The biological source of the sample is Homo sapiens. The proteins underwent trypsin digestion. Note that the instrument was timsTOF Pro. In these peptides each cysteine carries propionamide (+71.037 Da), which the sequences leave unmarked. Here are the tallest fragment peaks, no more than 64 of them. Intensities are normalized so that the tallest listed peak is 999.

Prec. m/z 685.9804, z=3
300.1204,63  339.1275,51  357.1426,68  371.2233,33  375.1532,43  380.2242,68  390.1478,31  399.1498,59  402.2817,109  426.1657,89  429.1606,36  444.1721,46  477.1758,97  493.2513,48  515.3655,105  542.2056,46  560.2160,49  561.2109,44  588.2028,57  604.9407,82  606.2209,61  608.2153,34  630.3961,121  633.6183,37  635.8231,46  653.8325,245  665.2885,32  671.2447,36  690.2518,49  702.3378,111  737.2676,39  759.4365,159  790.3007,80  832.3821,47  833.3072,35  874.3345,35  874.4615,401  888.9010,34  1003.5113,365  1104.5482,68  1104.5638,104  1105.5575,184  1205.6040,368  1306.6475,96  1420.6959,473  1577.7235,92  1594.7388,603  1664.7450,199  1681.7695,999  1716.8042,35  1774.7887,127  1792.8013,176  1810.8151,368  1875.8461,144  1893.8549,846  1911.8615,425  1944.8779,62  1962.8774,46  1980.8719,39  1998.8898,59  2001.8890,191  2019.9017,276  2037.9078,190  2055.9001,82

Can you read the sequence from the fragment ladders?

The precursor has m/z 685.9804 and charge 3+, which gives a neutral mass of 2054.919 Da.

y ladder as read from the C-terminus, with water plus a proton (19.018) as the base:
y? 402.2817: +383.2639 = residues left unassigned
y? 515.3655: +113.0838 = L/I
y? 630.3961: +115.0306 = D
y? 759.4365: +129.0404 = E
y? 874.4615: +115.0250 = D
y? 1003.5113: +129.0498 = E
y? 1104.5482: +101.0369 = T
y? 1205.6040: +101.0558 = T
y? 1306.6475: +101.0435 = T
y? 1420.6959: +114.0484 = N
y? 1594.7388: +174.0429 = C(+71.04)
y? 1681.7695: +87.0307 = S
y? 1810.8151: +129.0456 = E
y? 1911.8615: +101.0464 = T
y? 1998.8898: +87.0283 = S
Taking the last y ion from MH+ leaves 57.04 = G

Combined: GSTESCNTTTEDEDL[383.2639]. These steps give only the mass of each gap. L = Leu or Ile.

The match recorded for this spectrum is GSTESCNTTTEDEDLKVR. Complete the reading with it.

383.2639 = KVR (calculated 383.264)
Whole peptide: calculated 2054.906 Da, measured 2054.919.

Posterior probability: 99%
Peak assignments: 357.1426 -> b(4)-H2O+; 375.1532 -> b(4)+; 380.2242 -> y(6)++; 402.2817 -> y(3)+; 444.1721 -> b(5)-H2O+; 477.1758 -> int SCNT; 493.2513 -> y(8)-H2O++; 515.3655 -> y(4)+; 630.3961 -> y(5)+; 653.8325 -> y(11)++; 702.3378 -> y(12)-NH3++; 759.4365 -> y(6)+; 832.3821 -> y(14)-H2O++; 833.3072 -> b(8)-H2O+; 874.4615 -> y(7)+; 1003.5113 -> y(8)+; 1104.5482 -> y(9)+; 1205.6040 -> y(10)+; 1306.6475 -> y(11)+; 1420.6959 -> y(12)+; 1577.7235 -> y(13)-NH3+; 1594.7388 -> y(13)+; 1664.7450 -> y(14)-NH3+; 1681.7695 -> y(14)+; 1792.8013 -> y(15)-H2O+; 1810.8151 -> y(15)+; 1893.8549 -> y(16)-H2O+; 1911.8615 -> y(16)+; 1980.8719 -> y(17)-H2O+; 1998.8898 -> y(17)+